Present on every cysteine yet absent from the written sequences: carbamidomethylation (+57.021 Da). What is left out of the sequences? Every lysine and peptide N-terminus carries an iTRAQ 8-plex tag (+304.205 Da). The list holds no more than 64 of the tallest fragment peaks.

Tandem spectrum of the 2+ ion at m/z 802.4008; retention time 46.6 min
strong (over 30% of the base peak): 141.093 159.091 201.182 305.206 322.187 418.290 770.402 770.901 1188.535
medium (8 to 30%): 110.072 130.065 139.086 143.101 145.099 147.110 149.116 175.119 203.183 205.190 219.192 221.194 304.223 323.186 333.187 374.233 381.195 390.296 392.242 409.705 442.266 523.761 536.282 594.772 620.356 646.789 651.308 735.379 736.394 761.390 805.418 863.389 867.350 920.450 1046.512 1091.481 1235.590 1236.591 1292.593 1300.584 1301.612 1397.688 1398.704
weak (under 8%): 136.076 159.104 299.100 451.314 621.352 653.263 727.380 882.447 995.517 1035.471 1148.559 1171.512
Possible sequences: {"SLDDFLM[Oxidation]ESAR": "good, 90%"}
Modifications: oxidation on M7
Theoretical neutral mass: 1602.7866 Da
Mass error: +0.3 ppm
Intensity explained: 22%
Backbone bonds with an ion: 7 of 10
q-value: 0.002
From protein: PRA1 family protein (C7M84_016698, A0A3R7QF06)
Residues: 14-24
Stretches of unproven order: L2-D3, M7-E8, S9-A10
Peak identities:
  175.119 y1
  333.187 y3
  392.242 b1
  620.356 b3
  735.379 b4
  770.402 p-CH4SO(2+)
  770.901 p-CH4SO(2+) iso1
  805.418 y7-CH4SO
  882.447 b5
  995.517 b6
  1035.471 y9-CH4SO
  1148.559 y10-CH4SO

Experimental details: Derived from Penaeus vannamei. Conditions of this sample: material: hepatopancreas; treatment: white spot syndrome virus infection; time: 12 h post infection. The proteins underwent trypsin digestion. Acquisition was done on Q Exactive HF.